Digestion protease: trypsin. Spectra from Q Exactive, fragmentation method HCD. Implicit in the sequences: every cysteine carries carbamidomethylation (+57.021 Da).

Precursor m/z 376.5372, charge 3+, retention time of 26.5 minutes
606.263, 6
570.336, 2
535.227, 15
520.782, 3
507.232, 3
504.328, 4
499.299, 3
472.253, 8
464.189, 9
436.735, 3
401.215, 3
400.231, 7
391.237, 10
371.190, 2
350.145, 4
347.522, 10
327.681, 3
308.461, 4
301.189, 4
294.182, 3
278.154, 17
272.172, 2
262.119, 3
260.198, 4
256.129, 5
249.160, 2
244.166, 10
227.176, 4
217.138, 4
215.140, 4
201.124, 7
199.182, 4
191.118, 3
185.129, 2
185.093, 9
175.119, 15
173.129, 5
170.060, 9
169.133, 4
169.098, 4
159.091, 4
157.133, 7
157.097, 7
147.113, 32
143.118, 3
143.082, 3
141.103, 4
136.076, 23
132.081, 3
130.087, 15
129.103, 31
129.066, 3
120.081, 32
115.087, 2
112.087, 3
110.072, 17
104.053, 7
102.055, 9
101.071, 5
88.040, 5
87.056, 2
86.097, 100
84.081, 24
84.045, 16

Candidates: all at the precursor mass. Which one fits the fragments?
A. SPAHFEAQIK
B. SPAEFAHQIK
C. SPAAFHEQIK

The answer is C, SPAAFHEQIK.

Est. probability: 0.99
Peaks accounted for: E-18 immonium = 84.045; K-17 immonium = 84.081; L/I immonium = 86.097; Q immonium = 101.071; E immonium = 102.055; H immonium = 110.072; AA-28 internal = 115.087; F immonium = 120.081; y1-18 = 129.103; y1-17 = 130.087; PA-28 internal = 141.103; AA internal = 143.082; y1 = 147.113; a2 = 157.097; PA internal = 169.098; b2 = 185.093; b3 = 256.129; y2 = 260.198; y5(2+) = 327.681; y9(3+) = 347.522; EQI internal = 371.190; y6(2+) = 401.215; y7(2+) = 436.735; y8(2+) = 472.253; y9(2+) = 520.782